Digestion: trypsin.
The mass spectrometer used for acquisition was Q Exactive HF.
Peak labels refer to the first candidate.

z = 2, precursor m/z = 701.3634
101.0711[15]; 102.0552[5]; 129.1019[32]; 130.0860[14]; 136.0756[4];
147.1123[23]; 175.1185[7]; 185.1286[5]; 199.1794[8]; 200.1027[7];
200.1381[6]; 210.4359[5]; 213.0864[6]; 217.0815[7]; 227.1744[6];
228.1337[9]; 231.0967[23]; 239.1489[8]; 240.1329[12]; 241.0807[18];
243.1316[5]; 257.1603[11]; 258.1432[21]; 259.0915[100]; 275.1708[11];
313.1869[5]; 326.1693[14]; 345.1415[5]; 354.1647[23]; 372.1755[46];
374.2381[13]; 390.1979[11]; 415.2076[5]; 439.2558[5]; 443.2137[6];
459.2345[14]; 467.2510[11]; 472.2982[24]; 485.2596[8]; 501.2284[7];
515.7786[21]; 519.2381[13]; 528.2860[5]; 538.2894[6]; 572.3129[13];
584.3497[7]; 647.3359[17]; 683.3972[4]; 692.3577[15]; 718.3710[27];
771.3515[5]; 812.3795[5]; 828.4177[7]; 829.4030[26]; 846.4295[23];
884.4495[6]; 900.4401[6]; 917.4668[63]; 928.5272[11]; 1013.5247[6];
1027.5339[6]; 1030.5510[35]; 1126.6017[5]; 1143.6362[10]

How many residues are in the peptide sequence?
Number of residues: 12.

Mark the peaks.
101.07,immonium Q
102.06,a1+
129.10,y1-H2O+
130.09,y1-NH3+
147.11,y1+
185.13,internal LA
199.18,internal IL-CO
200.10,internal AQ
200.14,internal AK
227.17,internal IL
231.10,a2+
241.08,b2-H2O+
243.13,internal EI
258.14,y2-H2O+
259.09,b2+
313.19,internal LAQ
354.16,b3-H2O+
372.18,b3+
390.20,y3+
415.21,y7-NH3++
459.23,y8++
467.25,b4-H2O+
485.26,b4+
501.23,y4-H2O+
515.78,y9++
519.24,y4+
538.29,b5-H2O+
647.34,y5+
692.36,prec-H2O++
718.37,y6+
828.42,y7-H2O+
829.40,y7-NH3+
846.43,y7+
900.44,y8-NH3+
917.47,y8+
1013.52,y9-NH3+
1030.55,y9+
1126.60,y10-NH3+
1143.64,y10+

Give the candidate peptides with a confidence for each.
EEILAQAKENEK
Assignment confidence: firm

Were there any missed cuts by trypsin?
Missed cleavages: 1; C-terminal to K8.

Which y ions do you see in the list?
y1, y3, y4, y5, y6, y7, y8, y9 and y10.

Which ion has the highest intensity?
Ion: b2+. m/z: 259.0915. Corresponds to the first 2 residues (EE), charge 1+.

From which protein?
Myosin-9 (Myh9, Q8VDD5), residues 1662 to 1673.